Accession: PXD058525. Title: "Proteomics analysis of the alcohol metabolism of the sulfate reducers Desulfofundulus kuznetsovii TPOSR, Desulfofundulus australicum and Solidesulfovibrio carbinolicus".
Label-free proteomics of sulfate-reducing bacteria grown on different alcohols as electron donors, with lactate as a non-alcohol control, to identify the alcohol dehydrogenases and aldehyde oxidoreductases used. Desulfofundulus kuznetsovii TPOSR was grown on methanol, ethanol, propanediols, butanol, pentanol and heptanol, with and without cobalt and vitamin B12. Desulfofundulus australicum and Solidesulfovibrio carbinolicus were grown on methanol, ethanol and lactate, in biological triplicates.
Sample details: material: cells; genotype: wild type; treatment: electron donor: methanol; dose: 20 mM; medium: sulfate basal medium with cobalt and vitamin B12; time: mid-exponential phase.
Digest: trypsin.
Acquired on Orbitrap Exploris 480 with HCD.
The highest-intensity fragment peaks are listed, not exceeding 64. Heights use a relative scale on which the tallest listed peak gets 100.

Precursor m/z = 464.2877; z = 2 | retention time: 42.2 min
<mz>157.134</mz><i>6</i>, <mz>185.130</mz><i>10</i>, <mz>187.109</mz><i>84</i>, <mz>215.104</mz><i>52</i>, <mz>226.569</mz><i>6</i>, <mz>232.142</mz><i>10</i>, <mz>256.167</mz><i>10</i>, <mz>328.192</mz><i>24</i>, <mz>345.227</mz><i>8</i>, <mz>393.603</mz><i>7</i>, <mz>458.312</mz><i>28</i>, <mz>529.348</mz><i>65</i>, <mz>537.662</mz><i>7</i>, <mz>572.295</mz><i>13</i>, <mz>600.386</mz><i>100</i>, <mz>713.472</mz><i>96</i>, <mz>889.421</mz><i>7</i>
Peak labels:
ion	m/z
y6	600.386
y7	713.472
a2	187.109
y5	529.348
b2	215.104
y4	458.312
b3	328.192
int LA	185.130
int LAA	256.167
y2	232.142
y3	345.227
int LA-CO	157.134
Leading candidate: DVLAALLGR
Match confidence: almost certain, 99%
Monoisotopic mass: 926.5549 Da
Error: +6.4 ppm
Explained intensity: 92%
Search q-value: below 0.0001
Measured neutral mass: 926.561 Da
Residues the ladder does not order: D1-V2, G8-R9